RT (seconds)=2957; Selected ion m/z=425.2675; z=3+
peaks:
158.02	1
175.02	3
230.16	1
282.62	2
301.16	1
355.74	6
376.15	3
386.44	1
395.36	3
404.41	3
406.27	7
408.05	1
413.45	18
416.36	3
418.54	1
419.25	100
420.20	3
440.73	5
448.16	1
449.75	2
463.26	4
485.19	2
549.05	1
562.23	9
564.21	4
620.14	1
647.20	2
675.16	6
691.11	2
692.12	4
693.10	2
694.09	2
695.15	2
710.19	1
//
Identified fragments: 376.15 = y1; 463.26 = y2; 395.36 = y5^2+; 485.19 = b3; 355.74 = b5^2+; 406.27 = b6^2+; 449.75 = b7^2+; 440.73 = b7-H2O^2+; 419.25 = precursor-H2O^3+
Peptide matches:
1. (+229.16)-AALPQTSK(+229.16) (confident)
Calculated monoisotopic mass: 1272.7807 Da
Backbone bonds with an ion: 4 of 7
From protein: Proline rich 36 (Prr36, E9PV26)
Protein's organism: Mus musculus

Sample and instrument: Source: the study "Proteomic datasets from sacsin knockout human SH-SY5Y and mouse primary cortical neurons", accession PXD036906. organism=Mus musculus. Enzyme used for proteolysis: trypsin. Which fragmentation method? CID. Expect fragment mass errors of up to 0.5 m/z.